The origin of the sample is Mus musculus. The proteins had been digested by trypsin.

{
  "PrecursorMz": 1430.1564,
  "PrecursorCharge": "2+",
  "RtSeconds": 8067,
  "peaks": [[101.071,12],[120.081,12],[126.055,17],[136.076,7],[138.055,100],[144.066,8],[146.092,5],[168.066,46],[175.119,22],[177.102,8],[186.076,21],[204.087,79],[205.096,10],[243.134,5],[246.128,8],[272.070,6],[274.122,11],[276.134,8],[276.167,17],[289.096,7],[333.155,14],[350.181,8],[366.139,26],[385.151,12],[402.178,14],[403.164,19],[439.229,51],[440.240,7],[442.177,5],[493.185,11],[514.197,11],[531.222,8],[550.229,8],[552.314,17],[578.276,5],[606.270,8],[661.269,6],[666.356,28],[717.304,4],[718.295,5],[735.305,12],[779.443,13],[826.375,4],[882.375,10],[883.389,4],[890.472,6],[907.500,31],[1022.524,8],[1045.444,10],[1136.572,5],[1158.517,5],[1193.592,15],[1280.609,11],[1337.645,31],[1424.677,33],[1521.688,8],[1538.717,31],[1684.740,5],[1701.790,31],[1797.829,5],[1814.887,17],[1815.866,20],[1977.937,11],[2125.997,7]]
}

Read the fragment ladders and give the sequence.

Precursor neutral mass is 2858.298 Da (m/z 1430.1564, charge state 2+).

From a start of water plus a proton (19.018), the y ions read from the C-terminal end:
y1 175.119: +156.101 = R
y2 276.167: +101.048 = T
y3 439.229: +163.062 = Y
y4 552.314: +113.085 = L/I
y5 666.356: +114.042 = N
y6 779.443: +113.087 = L/I
y7 907.500: +128.057 = Q
y8 1022.524: +115.024 = D
y9 1136.572: +114.048 = N
y10 1193.592: +57.020 = G
y11 1280.609: +87.017 = S
y12 1337.645: +57.036 = G
y13 1424.677: +87.032 = S
y14 1538.717: +114.040 = N
y15 1701.790: +163.073 = Y
y17 1977.937: +276.147 = a gap, perhaps L/I + Y
Subtracting the last y ion from MH+: 881.37 = an unresolved gap

With a proton (1.007) as the starting point, the b ladder from the N-terminus reads:
b2 205.096: +204.089 = a gap, perhaps F + G
b3 333.155: +128.059 = Q
b4 493.185: +160.030 = C(+57.02)
b5 606.270: +113.085 = L/I
b6 735.305: +129.035 = E
b7 882.375: +147.070 = F
b8 1045.444: +163.069 = Y
b9 1158.517: +113.073 = L/I

Sequence with mass gaps: [gap 204.089]QC[+57.0215]LEFYLYNSGSGNDQLNLYTR. L = Leu or Ile.

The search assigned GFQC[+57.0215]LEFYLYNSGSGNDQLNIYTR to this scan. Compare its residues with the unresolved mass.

204.089 = GF (calculated 204.090)
Whole peptide: calculated 2858.297 Da, measured 2858.298.

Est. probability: 0.99
Fragment matches: {"439.229": "y3", "1424.677": "y13", "1538.717": "y14", "1701.790": "y15", "1337.645": "y12", "907.500": "y7", "666.356": "y5", "175.119": "y1", "403.164": "int. C[+57.0215]LE", "552.314": "y4", "276.167": "y2", "1193.592": "y10", "333.155": "b3", "402.178": "int. QC[+57.0215]L", "779.443": "y6", "120.081": "imm F", "101.071": "imm Q", "385.151": "int. C[+57.0215]LE-18", "735.305": "b6", "1977.937": "y17", "1280.609": "y11", "274.122": "int. C[+57.0215]L", "493.185": "b4", "205.096": "b2", "882.375": "b7", "1045.444": "b8", "177.102": "a2", "606.270": "b5", "246.128": "int. C[+57.0215]L-28", "550.229": "int. C[+57.0215]LEF", "1521.688": "y14-17", "531.222": "int. QC[+57.0215]LE", "276.134": "int. FQ", "1022.524": "y8", "289.096": "int. QC[+57.0215]", "136.076": "imm Y", "890.472": "y7-17", "1684.740": "y15-17", "578.276": "a5", "243.134": "int. LE", "1136.572": "y9", "1797.829": "y16-17", "1158.517": "b9", "717.304": "b6-18"}